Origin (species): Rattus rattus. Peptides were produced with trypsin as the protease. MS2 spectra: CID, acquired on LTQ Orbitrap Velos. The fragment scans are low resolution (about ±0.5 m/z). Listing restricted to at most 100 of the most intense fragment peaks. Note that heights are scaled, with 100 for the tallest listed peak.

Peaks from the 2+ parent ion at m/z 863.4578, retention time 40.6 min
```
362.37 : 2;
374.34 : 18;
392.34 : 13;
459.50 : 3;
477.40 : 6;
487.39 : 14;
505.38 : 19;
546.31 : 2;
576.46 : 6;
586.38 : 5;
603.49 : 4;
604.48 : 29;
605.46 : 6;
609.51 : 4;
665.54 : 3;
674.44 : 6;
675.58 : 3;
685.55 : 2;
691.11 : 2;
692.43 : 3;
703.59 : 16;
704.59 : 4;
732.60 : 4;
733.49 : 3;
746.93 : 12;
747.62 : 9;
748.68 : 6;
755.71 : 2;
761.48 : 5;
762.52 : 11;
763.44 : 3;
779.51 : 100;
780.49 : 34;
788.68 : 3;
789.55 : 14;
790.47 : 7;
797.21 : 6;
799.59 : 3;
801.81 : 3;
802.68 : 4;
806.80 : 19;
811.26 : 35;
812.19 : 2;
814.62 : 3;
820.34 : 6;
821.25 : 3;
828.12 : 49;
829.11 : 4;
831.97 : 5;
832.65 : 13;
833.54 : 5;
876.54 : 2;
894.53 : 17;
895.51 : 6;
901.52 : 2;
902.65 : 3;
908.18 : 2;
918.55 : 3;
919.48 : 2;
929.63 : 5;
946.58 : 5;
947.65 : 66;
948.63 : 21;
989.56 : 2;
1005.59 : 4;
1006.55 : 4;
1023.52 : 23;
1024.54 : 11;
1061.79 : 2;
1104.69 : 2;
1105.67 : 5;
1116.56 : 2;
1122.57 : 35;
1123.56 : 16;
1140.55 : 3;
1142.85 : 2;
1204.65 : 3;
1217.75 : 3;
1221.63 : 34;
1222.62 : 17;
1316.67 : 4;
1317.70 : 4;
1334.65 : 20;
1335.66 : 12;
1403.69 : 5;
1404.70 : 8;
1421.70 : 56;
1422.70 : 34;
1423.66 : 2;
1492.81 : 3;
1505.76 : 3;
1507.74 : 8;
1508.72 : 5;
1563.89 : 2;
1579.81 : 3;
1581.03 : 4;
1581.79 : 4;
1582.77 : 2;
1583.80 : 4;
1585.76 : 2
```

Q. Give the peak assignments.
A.
779.51	y6
947.65	b6
811.26	b11 2+
1122.57	y9
780.49	y6 M+1
1221.63	y10
604.48	b3
1023.52	y8
948.63	b6 M+1
1334.65	y11
505.38	b2
1222.62	y10 M+1
894.53	y7
703.59	b4
1123.56	y9 M+1
487.39	b2-H2O
392.34	b1
832.65	b5
1335.66	y11 M+1
746.93	b10 2+
762.52	y6-NH3
1024.54	y8 M+1
576.46	a3
477.40	a2
895.51	y7 M+1
605.46	b3 M+1
833.54	b5 M+1
1105.67	y9-NH3
761.48	y6-H2O
929.63	b6-H2O
586.38	b3-H2O
704.59	b4 M+1
1316.67	y11-H2O
1005.59	y8-H2O
665.54	y5
1204.65	y10-NH3
1217.75	b8
763.44	y6-NH3 M+1
1492.81	b10
814.62	b5-H2O
362.37	y3
1061.79	b7
876.54	y7-H2O
685.55	b4-H2O
1104.69	y9-H2O

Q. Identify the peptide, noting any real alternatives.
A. [iTRAQ8plex]-SIVVEDNRFQQS, probability 99%

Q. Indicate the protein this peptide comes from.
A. Mitochondrial import inner membrane translocase subunit Tim21 (Timm21, Q5U2X7, Rattus norvegicus), residues 234 to 245.

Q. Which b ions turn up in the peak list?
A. b1, b2, b3, b4, b5, b6, b7, b8, b10 and b11.